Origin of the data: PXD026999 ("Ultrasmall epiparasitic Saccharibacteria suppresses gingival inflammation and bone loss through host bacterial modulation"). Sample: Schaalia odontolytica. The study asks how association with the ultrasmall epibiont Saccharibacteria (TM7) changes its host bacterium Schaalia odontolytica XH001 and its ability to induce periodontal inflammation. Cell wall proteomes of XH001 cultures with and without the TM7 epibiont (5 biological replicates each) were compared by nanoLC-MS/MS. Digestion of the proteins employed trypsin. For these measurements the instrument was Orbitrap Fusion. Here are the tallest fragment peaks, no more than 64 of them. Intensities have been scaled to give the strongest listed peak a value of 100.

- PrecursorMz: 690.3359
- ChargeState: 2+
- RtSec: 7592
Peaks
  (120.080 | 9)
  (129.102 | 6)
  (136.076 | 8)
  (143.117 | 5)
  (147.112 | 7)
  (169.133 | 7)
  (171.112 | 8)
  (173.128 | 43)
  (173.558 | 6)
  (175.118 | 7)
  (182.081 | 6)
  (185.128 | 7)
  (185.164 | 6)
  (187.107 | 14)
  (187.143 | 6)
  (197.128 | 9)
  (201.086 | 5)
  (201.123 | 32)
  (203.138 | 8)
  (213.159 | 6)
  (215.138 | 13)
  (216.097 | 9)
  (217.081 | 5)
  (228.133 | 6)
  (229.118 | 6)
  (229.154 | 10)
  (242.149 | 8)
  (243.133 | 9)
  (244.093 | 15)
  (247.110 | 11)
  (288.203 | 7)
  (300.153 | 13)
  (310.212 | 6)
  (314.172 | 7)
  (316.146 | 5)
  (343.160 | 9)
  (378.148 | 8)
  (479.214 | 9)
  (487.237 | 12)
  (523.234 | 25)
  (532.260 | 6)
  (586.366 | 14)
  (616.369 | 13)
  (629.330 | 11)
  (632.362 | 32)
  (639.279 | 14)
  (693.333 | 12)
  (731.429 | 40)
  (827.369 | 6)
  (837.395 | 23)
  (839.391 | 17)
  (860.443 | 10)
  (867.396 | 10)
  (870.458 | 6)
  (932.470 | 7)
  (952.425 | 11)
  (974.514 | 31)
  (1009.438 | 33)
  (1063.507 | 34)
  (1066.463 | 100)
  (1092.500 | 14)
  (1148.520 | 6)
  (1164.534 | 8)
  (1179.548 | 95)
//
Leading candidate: TVLGGDGSAVSSSDK (0.99)
Mods: none
Precursor mass error: -0.3 ppm
Intensity explained: 48%
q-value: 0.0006
Order not fixed by the main ion series: T1-V2, G7-S8, A9-V10, S11-D14
Annotation: 147.112 (y1), 523.234 (y5), 693.333 (y7), 837.395 (y9), 952.425 (y10), 1009.438 (y11), 1066.463 (y12), 1179.548 (y13), 201.123 (b2), 129.102 (y1-H2O), 173.128 (a2), 143.117 (LG-CO internal), 171.112 (LG internal), 185.164 (VL-CO internal), 187.107 (VS internal), 213.159 (VL internal), 216.097 (GSA internal), 228.133 (LGG internal), 343.160 (LGGD internal)